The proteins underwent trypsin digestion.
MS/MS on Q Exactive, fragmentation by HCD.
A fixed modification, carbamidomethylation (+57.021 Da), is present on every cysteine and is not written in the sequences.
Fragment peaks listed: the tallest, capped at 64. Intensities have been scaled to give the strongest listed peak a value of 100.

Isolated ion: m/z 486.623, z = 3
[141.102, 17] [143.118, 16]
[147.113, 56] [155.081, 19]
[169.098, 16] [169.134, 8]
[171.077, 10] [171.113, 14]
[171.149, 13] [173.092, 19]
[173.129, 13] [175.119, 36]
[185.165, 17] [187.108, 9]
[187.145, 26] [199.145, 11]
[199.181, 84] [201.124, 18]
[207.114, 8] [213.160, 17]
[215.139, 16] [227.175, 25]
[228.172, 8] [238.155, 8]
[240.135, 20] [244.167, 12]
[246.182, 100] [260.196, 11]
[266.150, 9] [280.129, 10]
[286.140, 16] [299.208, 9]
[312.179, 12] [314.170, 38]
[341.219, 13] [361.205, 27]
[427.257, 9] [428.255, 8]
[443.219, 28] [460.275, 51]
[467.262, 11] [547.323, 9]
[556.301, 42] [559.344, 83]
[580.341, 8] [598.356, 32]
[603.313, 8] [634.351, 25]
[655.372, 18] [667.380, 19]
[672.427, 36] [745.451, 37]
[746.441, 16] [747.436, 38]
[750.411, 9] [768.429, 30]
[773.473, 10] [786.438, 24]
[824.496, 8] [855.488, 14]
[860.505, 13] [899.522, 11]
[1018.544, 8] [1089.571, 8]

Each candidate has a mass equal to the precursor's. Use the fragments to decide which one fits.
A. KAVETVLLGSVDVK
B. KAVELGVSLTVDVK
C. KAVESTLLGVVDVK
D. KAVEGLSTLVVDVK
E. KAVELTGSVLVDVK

The peptide is KAVEGLSTLVVDVK (D).

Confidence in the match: 99%
Peak assignments: y1 (147.113); y2 (246.182); y3 (361.205); y4 (460.275); y5 (559.344); y6 (672.427); y7 (773.473); y8 (860.505); y11^2+ (580.341); b3 (299.208); b4 (428.255); b6 (598.356); b8 (786.438); b9 (899.522); y2-18 (228.172); b3-18^2+ (141.102); b5-18 (467.262); b7-18 (667.380); b8-18 (768.429); internal VEG (286.140); internal VVD (314.170); internal LVVD (427.257)